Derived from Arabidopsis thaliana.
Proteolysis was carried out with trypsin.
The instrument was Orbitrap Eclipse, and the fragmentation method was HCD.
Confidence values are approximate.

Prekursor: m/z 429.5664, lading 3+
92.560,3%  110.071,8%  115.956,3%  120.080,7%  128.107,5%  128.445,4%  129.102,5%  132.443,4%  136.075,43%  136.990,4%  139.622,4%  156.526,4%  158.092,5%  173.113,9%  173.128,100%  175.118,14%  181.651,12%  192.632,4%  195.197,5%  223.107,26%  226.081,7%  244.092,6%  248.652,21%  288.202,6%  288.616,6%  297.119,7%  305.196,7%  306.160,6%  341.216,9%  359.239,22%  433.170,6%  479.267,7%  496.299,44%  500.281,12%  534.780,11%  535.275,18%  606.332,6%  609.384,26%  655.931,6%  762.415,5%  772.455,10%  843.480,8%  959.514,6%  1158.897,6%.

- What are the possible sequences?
  1) SIQDAYIHAIR (0.99)

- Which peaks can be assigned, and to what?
  175.118 is y1, 288.202 is y2, 359.239 is y3, 496.299 is y4, 248.652 is y4 2+, 609.384 is y5, 305.196 is y5 2+, 772.455 is y6, 843.480 is y7, 158.092 is y1-NH3, 479.267 is y4-NH3, 534.780 is y9-H2O 2+, 535.275 is y9-NH3 2+, 173.128 is a2, 244.092 is internal QD, 110.071 is immonium H, 136.075 is immonium Y

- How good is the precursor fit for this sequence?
  We calculate m/z 429.5666, so the error is -0.4 ppm.

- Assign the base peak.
  The peak at m/z 173.128 is a2: the first 2 residues (SI), charge 1+, minus CO.

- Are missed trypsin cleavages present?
  Missed cleavages: none.